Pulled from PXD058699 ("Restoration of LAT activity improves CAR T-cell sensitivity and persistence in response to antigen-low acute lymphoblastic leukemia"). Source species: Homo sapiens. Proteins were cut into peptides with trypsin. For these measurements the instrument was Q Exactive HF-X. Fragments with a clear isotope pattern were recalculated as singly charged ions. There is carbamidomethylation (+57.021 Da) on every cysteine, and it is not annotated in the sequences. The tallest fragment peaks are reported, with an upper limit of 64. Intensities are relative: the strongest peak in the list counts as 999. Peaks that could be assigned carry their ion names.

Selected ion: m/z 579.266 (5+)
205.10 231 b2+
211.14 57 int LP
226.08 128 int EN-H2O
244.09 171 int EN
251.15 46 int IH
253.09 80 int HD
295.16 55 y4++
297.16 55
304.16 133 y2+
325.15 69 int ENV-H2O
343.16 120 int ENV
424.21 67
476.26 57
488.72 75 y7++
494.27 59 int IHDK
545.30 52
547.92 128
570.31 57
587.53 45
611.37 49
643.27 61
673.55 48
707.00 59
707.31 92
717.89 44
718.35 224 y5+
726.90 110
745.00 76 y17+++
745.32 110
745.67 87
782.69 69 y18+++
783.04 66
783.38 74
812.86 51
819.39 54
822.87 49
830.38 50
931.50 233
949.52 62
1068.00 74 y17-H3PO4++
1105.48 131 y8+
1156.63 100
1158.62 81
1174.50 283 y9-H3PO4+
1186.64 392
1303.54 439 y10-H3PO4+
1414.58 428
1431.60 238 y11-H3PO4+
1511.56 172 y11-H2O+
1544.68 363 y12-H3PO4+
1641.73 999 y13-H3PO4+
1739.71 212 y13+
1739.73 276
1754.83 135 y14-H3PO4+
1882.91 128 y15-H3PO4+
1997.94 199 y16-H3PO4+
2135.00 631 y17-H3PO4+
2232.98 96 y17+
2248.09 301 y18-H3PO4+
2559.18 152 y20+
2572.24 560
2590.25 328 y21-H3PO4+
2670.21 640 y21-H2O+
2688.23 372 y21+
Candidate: GFENVIHDKLPLQES[Phospho]EEEEREER - 99%
PTMs: phosphorylation on S15 | Chemical formula: C119H187N34O48P | Theoretical neutral mass: 2891.2975 Da | Share of listed intensity explained: 68% | Cleavages seen: 10 of 22 | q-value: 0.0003 | Organism: Homo sapiens | Residues the ladder does not order: G1-F2, N4-V5, H7-L10, P11-S15, R20-E21, E22-R23